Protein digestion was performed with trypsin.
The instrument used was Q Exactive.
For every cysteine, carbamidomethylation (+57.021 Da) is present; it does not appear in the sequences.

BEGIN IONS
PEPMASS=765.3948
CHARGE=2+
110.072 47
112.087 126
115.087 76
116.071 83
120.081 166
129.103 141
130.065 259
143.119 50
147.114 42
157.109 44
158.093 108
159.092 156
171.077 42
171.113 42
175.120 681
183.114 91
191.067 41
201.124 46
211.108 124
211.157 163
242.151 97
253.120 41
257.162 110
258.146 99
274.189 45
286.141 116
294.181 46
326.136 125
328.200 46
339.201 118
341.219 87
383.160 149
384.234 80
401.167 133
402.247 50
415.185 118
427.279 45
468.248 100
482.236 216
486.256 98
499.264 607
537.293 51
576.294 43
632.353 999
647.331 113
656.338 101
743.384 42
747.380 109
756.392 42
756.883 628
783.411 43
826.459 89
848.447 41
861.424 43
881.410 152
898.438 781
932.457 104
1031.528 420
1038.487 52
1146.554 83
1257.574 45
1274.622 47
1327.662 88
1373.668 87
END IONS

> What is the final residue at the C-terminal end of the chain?
Arginine [R].

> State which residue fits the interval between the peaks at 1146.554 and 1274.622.
The difference is 128.068, which corresponds to glutamine (Q), residue mass 128.059.

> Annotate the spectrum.
175.120 -> y1, 274.189 -> y2, 632.353 -> y5, 747.380 -> y6, 861.424 -> y7, 932.457 -> y8, 1031.528 -> y9, 1146.554 -> y10, 1274.622 -> y11, 1373.668 -> y12, 384.234 -> b3, 499.264 -> b4, 783.411 -> b7, 898.438 -> b8, 157.109 -> y1-H2O, 158.093 -> y1-NH3, 257.162 -> y2-NH3, 328.200 -> y3-NH3, 1257.574 -> y11-NH3, 482.236 -> b4-NH3, 881.410 -> b8-NH3, 756.392 -> p-H2O²⁺, 756.883 -> p-NH3²⁺, 143.119 -> int VA-CO, 171.113 -> int VA, 286.141 -> int DVA, 112.087 -> R-NH3 immonium, 159.092 -> W immonium

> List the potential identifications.
#1 RVQDVANDWTAVR (near certain, 99%)

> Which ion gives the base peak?
At m/z 632.353: y5, corresponding to the last 5 residues (WTAVR), charge 1+.

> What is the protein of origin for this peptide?
Threonine synthase (NCU03425, Q1K5C3), residues 524 to 536.